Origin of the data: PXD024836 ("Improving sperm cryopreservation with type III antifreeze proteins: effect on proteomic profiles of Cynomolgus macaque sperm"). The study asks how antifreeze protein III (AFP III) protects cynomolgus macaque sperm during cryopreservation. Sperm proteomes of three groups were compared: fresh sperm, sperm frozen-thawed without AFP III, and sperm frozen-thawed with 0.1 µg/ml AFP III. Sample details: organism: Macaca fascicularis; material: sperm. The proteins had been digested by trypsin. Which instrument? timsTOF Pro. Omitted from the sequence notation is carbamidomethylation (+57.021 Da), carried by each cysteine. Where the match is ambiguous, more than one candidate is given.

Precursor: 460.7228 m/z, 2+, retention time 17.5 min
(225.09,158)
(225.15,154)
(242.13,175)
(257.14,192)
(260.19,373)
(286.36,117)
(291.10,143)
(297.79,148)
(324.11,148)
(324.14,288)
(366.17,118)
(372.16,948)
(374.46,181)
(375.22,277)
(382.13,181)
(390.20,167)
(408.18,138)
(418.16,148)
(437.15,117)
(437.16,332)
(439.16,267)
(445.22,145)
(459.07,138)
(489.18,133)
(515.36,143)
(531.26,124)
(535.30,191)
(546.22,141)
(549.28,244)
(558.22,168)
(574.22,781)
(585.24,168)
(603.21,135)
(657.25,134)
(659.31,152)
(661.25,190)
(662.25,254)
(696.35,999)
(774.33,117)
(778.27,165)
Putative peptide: SHFSSDLK
Estimated confidence: 0.95
Formula: C40H61N11O14; Calculated mass: 919.4399 Da; Explained intensity: 42%; Bonds covered: 5 of 7; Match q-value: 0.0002; Precursor neutral mass: 919.431 Da; Peptide ends: one end was not made by the enzyme; Order taken from the database: S1-H2
Annotation: 260.19 -> y2 | 372.16 -> b3 | 375.22 -> y3 | 437.16 -> int. FSSD | 445.22 -> y4-NH3 | 531.26 -> y5-H2O | 546.22 -> b5 | 549.28 -> y5 | 661.25 -> b6 | 696.35 -> y6 | 774.33 -> b7